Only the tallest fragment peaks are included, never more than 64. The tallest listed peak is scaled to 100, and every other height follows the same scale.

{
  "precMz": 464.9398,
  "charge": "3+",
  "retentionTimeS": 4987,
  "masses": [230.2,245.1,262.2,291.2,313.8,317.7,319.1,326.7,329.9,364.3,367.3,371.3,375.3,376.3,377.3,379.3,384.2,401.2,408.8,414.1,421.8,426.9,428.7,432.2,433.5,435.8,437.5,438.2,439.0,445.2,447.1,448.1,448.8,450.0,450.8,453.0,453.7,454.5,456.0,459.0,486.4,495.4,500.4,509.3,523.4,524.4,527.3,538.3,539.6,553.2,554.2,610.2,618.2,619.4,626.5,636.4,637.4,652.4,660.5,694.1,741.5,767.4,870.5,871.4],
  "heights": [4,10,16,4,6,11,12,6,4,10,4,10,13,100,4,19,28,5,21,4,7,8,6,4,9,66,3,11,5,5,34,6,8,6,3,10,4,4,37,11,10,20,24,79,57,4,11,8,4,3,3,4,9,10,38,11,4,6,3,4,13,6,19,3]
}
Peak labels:
262.2  y2²⁺
313.8  b6²⁺
326.7  y3²⁺
371.3  b7²⁺
376.3  y1
377.3  y1 iso1
384.2  y4²⁺
435.8  b8²⁺
459.0  precursor-H2O³⁺
500.4  b9-H2O²⁺
509.3  b9²⁺
523.4  y2
524.4  y2 iso1
527.3  b5
626.5  b6
652.4  y3
741.5  b7
767.4  y4
870.5  b8
871.4  b8 iso1
Likeliest peptide: RLGSLVDEFK[TMT6plex] [0.99]
PTMs: a TMT 6/10/11-plex tag on K10
Molecular formula: C60[13C]4H106N15[15N]O18
Calculated monoisotopic mass: 1391.7976 Da
Error: +0.0 ppm
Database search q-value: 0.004
Protein's organism: Homo sapiens
Measured neutral mass: 1391.798 Da

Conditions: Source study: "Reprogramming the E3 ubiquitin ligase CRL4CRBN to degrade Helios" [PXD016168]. Organism of origin: Homo sapiens. Sample details: run type: fraction series; strain: Jurkat; material: cells; health: T-cell acute lymphoblastic leukemia cell line; time: 4 hours; tmt channels: vehicle (DMSO) x3, ALV1 1 µM, ALV2 1 µM; fraction: 8. Proteolysis was carried out with trypsin. Mass spectrometer: Orbitrap Fusion Lumos. Fragmentation method: CID. MS2 resolution: low (0.5 m/z tolerance).